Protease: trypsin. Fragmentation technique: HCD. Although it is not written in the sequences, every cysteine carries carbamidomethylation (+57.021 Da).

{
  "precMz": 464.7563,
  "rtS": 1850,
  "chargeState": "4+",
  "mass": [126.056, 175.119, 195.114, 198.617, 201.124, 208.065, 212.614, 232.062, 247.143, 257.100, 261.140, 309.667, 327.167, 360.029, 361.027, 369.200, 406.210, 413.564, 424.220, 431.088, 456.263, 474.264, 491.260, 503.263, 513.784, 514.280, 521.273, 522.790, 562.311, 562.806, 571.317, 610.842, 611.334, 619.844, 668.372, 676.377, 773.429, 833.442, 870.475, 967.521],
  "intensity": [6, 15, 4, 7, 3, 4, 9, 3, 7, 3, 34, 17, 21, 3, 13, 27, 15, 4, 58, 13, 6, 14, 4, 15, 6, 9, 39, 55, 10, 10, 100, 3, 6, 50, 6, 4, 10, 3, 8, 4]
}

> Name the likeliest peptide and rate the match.
TPAGPPPPPPPPLRN[Deamidated]GHR
Est. probability: 99%

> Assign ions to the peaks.
175.119 [y1], 195.114 [internal PP], 327.167 [b4], 369.200 [y3], 406.210 [b5-H2O], 413.564 [y11+++], 424.220 [b5], 474.264 [y8++], 503.263 [b6-H2O], 514.280 [y9-NH3++], 521.273 [b6], 522.790 [y9++], 562.806 [y10-NH3++], 571.317 [y10++], 611.334 [y11-NH3++], 619.844 [y11++], 668.372 [y12++], 676.377 [internal PPPLRN[Deamidated]], 833.442 [y7-NH3]

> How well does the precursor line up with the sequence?
The theoretical value, m/z 464.7536, yields a relative error of +5.8 ppm.

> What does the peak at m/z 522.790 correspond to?
It is y9++ at m/z 522.790: the last 9 residues (PPPLRNGHR), charge 2+.

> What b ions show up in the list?
b4, b5 and b6.

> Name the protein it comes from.
WAS/WASL-interacting protein family member 2 (WIPF2, Q8TF74), residues 366 to 383.